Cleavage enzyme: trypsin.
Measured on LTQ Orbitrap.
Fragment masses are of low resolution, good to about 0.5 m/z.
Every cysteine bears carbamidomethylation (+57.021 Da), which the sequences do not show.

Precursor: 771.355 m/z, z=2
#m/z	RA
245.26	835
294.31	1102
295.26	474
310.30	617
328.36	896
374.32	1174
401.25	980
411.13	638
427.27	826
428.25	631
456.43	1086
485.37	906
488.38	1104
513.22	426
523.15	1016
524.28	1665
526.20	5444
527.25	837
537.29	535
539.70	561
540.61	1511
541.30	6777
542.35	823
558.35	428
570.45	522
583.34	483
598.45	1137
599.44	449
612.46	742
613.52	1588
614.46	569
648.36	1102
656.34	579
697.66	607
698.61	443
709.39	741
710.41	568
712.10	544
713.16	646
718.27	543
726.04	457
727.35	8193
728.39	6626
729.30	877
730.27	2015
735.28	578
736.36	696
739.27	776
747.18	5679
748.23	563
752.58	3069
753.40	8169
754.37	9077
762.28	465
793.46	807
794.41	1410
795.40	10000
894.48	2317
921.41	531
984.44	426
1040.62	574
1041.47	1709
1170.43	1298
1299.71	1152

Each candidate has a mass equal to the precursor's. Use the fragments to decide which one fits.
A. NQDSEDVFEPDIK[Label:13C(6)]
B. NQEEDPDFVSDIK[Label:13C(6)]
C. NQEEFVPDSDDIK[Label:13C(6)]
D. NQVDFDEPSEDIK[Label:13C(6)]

Best fit: C
b and y ions matched in the spectrum: 3 for A, 4 for B, 9 for C and 1 for D.

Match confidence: 99%
Peaks accounted for: 583.34: y5, 648.36: b5, 730.27: b6-NH3, 747.18: b6, 748.23: b6 13C, 762.28: p-H2O^2, 795.40: y7, 894.48: y8, 1041.47: y9, 1170.43: y10, 1299.71: y11